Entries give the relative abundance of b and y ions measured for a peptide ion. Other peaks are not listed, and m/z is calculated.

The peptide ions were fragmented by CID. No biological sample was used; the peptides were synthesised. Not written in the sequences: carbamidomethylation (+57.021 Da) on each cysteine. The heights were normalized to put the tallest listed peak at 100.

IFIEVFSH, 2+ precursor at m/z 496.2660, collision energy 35
243.109 = 4 "y_2"
261.160 = 48 "b_2"
366.190 = 8 "y_6(2+)"
374.244 = 11 "b_3"
390.177 = 12 "y_3"
439.724 = 4 "y_7(2+)"
489.246 = 13 "y_4"
503.286 = 2 "b_4"
602.355 = 6 "b_5"
618.288 = 30 "y_5"
731.372 = 100 "y_6"
749.423 = 2 "b_6"
878.441 = 8 "y_7"

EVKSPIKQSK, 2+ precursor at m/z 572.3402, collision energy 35
444.245 = 18 "b_4"
458.285 = 45 "y_8(2+)"
490.298 = 18 "y_4"
499.287 = 27 "b_9(2+)"
507.819 = 100 "y_9(2+)"
700.435 = 64 "y_6"
787.467 = 64 "y_7"

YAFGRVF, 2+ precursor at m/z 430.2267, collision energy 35
166.086 = 5 "y_1"
235.108 = 45 "b_2"
313.176 = 9 "y_5(2+)"
347.687 = 3 "b_6(2+)"
382.176 = 7 "b_3"
421.256 = 8 "y_3"
478.277 = 19 "y_4"
595.299 = 1 "b_5"
625.346 = 100 "y_5"
694.367 = 7 "b_6"
696.383 = 6 "y_6"

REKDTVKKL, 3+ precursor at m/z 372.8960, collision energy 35
260.197 = 2 "y_2"
265.140 = 2 "b_4(2+)"
286.151 = 2 "b_2"
294.708 = 100 "y_5(2+)"
352.221 = 2 "y_6(2+)"
388.292 = 2 "y_3"
414.246 = 1 "b_3"
429.246 = 2 "b_7(2+)"
493.293 = 9 "b_8(2+)"
529.273 = 4 "b_4"
588.408 = 2 "y_5"

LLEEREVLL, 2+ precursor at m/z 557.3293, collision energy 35
227.175 = 10 "b_2"
245.186 = 26 "y_2"
356.218 = 3 "b_3"
435.240 = 28 "b_7(2+)"
444.245 = 3 "y_7(2+)"
473.297 = 2 "y_4"
485.261 = 3 "b_4"
491.782 = 100 "b_8(2+)"
500.787 = 6 "y_8(2+)"
629.398 = 3 "y_5"
641.362 = 3 "b_5"
758.441 = 7 "y_6"
770.404 = 5 "b_6"
869.473 = 76 "b_7"
887.483 = 31 "y_7"
982.557 = 29 "b_8"
1000.567 = 1 "y_8"

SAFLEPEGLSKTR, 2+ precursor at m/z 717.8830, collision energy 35
306.145 = 10 "b_3"
419.229 = 4 "b_4"
444.251 = 6 "y_8(2+)"
491.294 = 5 "y_4"
508.772 = 3 "y_9(2+)"
548.271 = 9 "b_5"
565.314 = 8 "y_10(2+)"
604.378 = 1 "y_5"
638.848 = 25 "y_11(2+)"
661.399 = 8 "y_6"
674.367 = 2 "y_12(2+)"
774.367 = 1 "b_7"
790.442 = 3 "y_7"
887.495 = 100 "y_8"
944.472 = 2 "b_9"
1016.537 = 23 "y_9"
1129.621 = 7 "y_10"
1260.647 = 1 "b_12"

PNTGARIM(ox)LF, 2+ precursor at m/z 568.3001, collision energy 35
166.086 = 7 "y_1"
212.103 = 24 "b_2"
279.170 = 13 "y_2"
313.151 = 17 "b_3"
355.701 = 4 "b_7(2+)"
370.172 = 2 "b_4"
383.718 = 2 "y_6(2+)"
412.228 = 6 "y_7(2+)"
426.206 = 7 "y_3"
429.219 = 46 "b_8(2+)"
441.209 = 6 "b_5"
462.752 = 15 "y_8(2+)"
485.761 = 100 "b_9(2+)"
519.774 = 9 "y_9(2+)"
539.290 = 23 "y_4"
597.310 = 15 "b_6"
695.391 = 15 "y_5"
710.394 = 12 "b_7"
766.428 = 9 "y_6"
823.449 = 37 "y_7"
857.430 = 23 "b_8"
924.497 = 40 "y_8"
970.514 = 11 "b_9"
1038.540 = 12 "y_9"

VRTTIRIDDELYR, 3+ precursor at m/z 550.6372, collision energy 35
169.595 = 2 "y_2(2+)"
175.119 = 11 "y_1"
229.640 = 4 "b_4(2+)"
256.177 = 7 "b_2"
286.182 = 2 "b_5(2+)"
290.658 = 2 "y_4(2+)"
338.182 = 8 "y_2"
348.172 = 2 "y_5(2+)"
357.224 = 4 "b_3"
364.232 = 27 "b_6(2+)"
405.685 = 5 "y_6(2+)"
420.774 = 10 "b_7(2+)"
451.266 = 36 "y_3"
458.272 = 16 "b_4"
462.227 = 6 "y_7(2+)"
478.288 = 100 "b_8(2+)"
535.801 = 90 "b_9(2+)"
540.278 = 4 "y_8(2+)"
571.356 = 11 "b_5"
580.309 = 88 "y_4"
596.820 = 8 "y_9(2+)"
600.323 = 44 "b_10(2+)"
647.344 = 23 "y_10(2+)"
656.865 = 39 "b_11(2+)"
695.336 = 68 "y_5"
697.867 = 93 "y_11(2+)"
727.457 = 4 "b_6"
738.396 = 80 "b_12(2+)"
775.918 = 19 "y_12(2+)"
810.363 = 21 "y_6"
840.541 = 5 "b_7"
923.447 = 13 "y_7"
955.568 = 1 "b_8"

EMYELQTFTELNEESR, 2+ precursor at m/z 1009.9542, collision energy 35
391.194 = 11 "y_3"
424.154 = 5 "b_3"
520.236 = 14 "y_4"
553.196 = 8 "b_4"
613.288 = 2 "y_10(2+)"
634.279 = 57 "y_5"
666.280 = 14 "b_5"
677.318 = 2 "y_11(2+)"
733.860 = 3 "y_12(2+)"
747.363 = 52 "y_6"
794.339 = 23 "b_6"
798.381 = 3 "y_13(2+)"
876.406 = 57 "y_7"
895.387 = 22 "b_7"
945.433 = 4 "y_15(2+)"
977.453 = 100 "y_8"
1042.455 = 20 "b_8"
1124.522 = 61 "y_9"
1143.503 = 12 "b_9"
1225.570 = 89 "y_10"
1272.545 = 17 "b_10"
1353.628 = 43 "y_11"
1385.629 = 20 "b_11"
1466.712 = 18 "y_12"
1499.672 = 6 "b_12"
1595.755 = 8 "y_13"
1628.715 = 7 "b_13"
1757.757 = 5 "b_14"
1758.818 = 5 "y_14"
1844.789 = 1 "b_15"

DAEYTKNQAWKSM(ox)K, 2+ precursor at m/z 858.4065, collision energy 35
294.148 = 7 "y_2"
316.114 = 12 "b_3"
381.180 = 32 "y_3"
479.177 = 8 "b_4"
504.750 = 1 "y_8(2+)"
509.275 = 21 "y_4"
568.798 = 3 "y_9(2+)"
580.225 = 16 "b_5"
619.322 = 16 "y_10(2+)"
695.354 = 32 "y_5"
700.853 = 47 "y_11(2+)"
708.320 = 5 "b_6"
711.836 = 11 "b_12(2+)"
765.375 = 20 "y_12(2+)"
766.392 = 21 "y_6"
785.354 = 16 "b_13(2+)"
800.893 = 100 "y_13(2+)"
822.363 = 23 "b_7"
894.450 = 9 "y_7"
950.421 = 16 "b_8"
1008.493 = 55 "y_8"
1021.458 = 23 "b_9"
1136.588 = 21 "y_9"
1207.538 = 29 "b_10"
1237.636 = 17 "y_10"
1335.633 = 48 "b_11"
1400.699 = 4 "y_11"
1422.665 = 5 "b_12"
1569.700 = 1 "b_13"